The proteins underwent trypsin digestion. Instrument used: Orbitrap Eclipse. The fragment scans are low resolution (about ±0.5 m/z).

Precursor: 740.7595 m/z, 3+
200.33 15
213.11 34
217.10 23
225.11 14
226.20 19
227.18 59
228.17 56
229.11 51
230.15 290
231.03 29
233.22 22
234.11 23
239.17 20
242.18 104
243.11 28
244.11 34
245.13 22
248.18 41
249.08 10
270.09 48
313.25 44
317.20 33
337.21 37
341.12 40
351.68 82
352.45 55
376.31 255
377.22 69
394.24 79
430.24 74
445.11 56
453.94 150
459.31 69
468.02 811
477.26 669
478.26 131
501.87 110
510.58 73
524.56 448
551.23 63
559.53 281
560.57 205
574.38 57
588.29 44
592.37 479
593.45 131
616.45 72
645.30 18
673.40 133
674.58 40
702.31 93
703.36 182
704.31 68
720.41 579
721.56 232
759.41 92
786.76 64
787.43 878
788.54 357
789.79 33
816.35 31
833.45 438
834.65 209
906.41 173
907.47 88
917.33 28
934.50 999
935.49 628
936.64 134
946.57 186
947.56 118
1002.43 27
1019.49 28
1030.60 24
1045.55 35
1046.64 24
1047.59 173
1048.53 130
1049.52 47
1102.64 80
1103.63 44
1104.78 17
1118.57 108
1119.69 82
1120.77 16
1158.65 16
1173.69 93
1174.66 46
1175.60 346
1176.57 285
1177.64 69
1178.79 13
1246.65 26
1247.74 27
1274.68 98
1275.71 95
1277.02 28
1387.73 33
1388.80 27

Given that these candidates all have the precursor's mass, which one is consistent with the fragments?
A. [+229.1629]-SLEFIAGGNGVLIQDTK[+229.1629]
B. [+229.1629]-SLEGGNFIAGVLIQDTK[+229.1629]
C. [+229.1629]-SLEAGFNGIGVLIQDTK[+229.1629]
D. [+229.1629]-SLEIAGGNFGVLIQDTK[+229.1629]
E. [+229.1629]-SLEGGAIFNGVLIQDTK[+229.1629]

Answer: B
Matched b and y ions: 17 for A, 22 for B, 17 for C, 16 for D and 18 for E.

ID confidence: secure, 99%
Assignments:
239.17 y2^2
317.20 b1
376.31 y1
377.22 y1 13C
430.24 b2
459.31 y2-H2O
468.02 b7^2
477.26 y2
478.26 y2 13C
524.56 b8^2
574.38 y3-H2O
592.37 y3
593.45 y3 13C
616.45 b4
673.40 b5
674.58 b5 13C
703.36 y4-NH3
704.31 y4-NH3 13C
720.41 y4
721.56 y4 13C
759.41 a6
787.43 b6
788.54 b6 13C
833.45 y5
906.41 a7
934.50 b7
935.49 b7 13C
946.57 y6
947.56 y6 13C
1030.60 b8-NH3
1047.59 b8
1048.53 b8 13C
1102.64 y8
1103.63 y8 13C
1118.57 b9
1119.69 b9 13C
1173.69 y9
1174.66 y9 13C
1175.60 b10
1176.57 b10 13C
1274.68 b11
1275.71 b11 13C
1387.73 b12
1388.80 b12 13C